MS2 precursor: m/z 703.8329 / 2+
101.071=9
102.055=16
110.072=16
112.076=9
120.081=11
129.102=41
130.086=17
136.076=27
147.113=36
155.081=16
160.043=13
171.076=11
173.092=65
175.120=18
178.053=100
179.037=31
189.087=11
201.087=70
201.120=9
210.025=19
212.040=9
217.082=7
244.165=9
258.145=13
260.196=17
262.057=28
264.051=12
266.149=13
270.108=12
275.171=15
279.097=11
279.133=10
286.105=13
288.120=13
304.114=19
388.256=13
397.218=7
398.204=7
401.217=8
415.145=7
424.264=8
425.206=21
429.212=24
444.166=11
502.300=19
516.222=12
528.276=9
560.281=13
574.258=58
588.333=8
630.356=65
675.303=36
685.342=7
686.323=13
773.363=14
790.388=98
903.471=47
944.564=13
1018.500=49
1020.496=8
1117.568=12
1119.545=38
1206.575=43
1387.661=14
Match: AESTDLC[+57.0215]GANLQK (0.99)
Calculated monoisotopic mass: 1405.6507 Da
Mass error: +0.4 ppm
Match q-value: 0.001
Cleavage: one end was not made by the enzyme
Marked peaks:
ion	m/z
y1	147.11
y2	275.17
y3	388.26
y4	502.30
y6	630.36
y7	790.39
y8	903.47
y9	1018.50
y10	1119.55
y10++	560.28
y11	1206.58
b2	201.09
b3	288.12
y1-H2O	129.10
y1-NH3	130.09
y2-NH3	258.15
y7-NH3	773.36
b3-H2O	270.11
a2	173.09
ST-H2O internal	171.08
ST internal	189.09
ES internal	217.08
STD-H2O internal	286.11
STD internal	304.11
Imm-Q	101.07
Imm-E	102.06

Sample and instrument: enzyme=trypsin. Fragment peaks have been charge-reduced to 1+ wherever their charge could be determined.